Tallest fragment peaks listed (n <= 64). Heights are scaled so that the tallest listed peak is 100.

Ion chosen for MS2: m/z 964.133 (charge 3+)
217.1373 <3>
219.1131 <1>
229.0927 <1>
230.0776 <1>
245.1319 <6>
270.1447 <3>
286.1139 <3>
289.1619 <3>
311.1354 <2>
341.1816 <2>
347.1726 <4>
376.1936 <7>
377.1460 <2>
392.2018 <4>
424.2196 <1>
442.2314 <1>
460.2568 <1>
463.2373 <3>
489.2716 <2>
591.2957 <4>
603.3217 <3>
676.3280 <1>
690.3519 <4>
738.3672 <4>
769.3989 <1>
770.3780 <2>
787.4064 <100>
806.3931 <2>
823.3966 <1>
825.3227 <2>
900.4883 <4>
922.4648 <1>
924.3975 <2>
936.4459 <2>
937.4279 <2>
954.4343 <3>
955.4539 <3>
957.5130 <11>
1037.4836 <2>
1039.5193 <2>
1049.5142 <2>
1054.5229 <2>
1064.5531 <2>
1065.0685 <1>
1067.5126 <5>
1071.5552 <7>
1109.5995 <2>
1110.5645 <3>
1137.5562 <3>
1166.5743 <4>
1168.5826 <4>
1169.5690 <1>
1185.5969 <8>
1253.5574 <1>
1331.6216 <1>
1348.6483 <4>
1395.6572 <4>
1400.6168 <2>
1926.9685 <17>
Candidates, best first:
#1 LMFAQFSELVNDFYNNGLPSNLSGGR | 0.99
Theoretical neutral mass: 2889.3756 Da | Cleavages seen: 18 of 25 | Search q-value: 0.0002 | Precursor neutral mass: 2889.377 Da | Stretches of unproven order: L1-M2, S7-E8, V10-D12, N21-L22, G24-R26
Fragment matches:
a_2 217.1373
internal-FA 219.1131
internal-NN 229.0927
internal-ND 230.0776
b_2 245.1319
internal-NNG 286.1139
y_3 289.1619
internal-FAQ 347.1726
y_4 376.1936
internal-NDF 377.1460
b_3 392.2018
y_9-NH3^2+ 442.2314
b_4 463.2373
b_5 591.2957
y_6 603.3217
y_7 690.3519
b_6 738.3672
y_8-H2O 769.3989
y_8-NH3 770.3780
y_8 787.4064
y_9 900.4883
b_8 954.4343
y_10 957.5130
b_9-H2O 1049.5142
y_11-NH3 1054.5229
b_9 1067.5126
y_11 1071.5552
y_12 1185.5969
y_13-NH3 1331.6216
y_13 1348.6483
b_12 1395.6572

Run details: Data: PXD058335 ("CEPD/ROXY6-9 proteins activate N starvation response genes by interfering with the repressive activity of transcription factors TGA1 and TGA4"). Species of origin: Arabidopsis thaliana. The sample: strain: Col-0; material: root; treatment: biotin 150 µM, 1 h; extract: streptavidin pull-down of biotinylated proteins. Digestion enzyme: trypsin. Which instrument? Q Exactive HF. These are deconvoluted peaks, so an ion of higher charge, the precursor included, can appear at its 1+ m/z.